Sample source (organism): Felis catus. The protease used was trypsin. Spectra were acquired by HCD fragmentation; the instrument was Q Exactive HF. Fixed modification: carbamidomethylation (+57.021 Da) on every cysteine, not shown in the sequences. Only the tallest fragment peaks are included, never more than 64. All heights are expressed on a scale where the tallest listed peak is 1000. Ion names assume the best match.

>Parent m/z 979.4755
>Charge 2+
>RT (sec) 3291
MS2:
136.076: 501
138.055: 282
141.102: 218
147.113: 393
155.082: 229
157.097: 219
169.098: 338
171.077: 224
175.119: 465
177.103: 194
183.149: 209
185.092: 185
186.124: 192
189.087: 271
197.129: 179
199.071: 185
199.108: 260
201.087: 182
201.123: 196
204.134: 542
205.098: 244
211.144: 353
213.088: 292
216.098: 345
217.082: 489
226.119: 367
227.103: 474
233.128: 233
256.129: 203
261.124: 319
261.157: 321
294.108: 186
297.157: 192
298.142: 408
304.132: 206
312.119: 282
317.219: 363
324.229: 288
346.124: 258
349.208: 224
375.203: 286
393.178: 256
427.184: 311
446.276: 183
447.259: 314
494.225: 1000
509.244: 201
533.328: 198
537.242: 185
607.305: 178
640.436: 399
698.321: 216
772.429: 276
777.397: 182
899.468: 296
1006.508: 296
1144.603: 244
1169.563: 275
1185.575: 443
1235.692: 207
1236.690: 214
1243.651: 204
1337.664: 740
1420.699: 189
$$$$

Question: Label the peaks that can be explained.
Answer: y1 at 147.113 | y3 at 349.208 | y5 at 533.328 | y7 at 777.397 | y10 at 1006.508 | y11 at 1169.563 | y13 at 1337.664 | b2 at 205.098 | b4 at 375.203 | y14-CH4SO at 1420.699 | a2 at 177.103 | imm. Y at 136.076

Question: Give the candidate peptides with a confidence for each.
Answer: GFLGVM(ox)PAYSAAEDALTTK
Estimated confidence: 99%

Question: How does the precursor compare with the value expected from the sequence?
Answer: A theoretical m/z of 979.4824 puts the error at -7.1 ppm.

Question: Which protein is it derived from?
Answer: Ketimine reductase mu-crystallin (CRYM, A0ABI7YTM2), residues 57 to 75.

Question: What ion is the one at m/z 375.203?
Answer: Ion: b4. m/z: 375.203. Corresponds to the first 4 residues (GFLG), charge 1+.

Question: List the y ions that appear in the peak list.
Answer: y1, y3, y5, y7, y10, y11 and y13.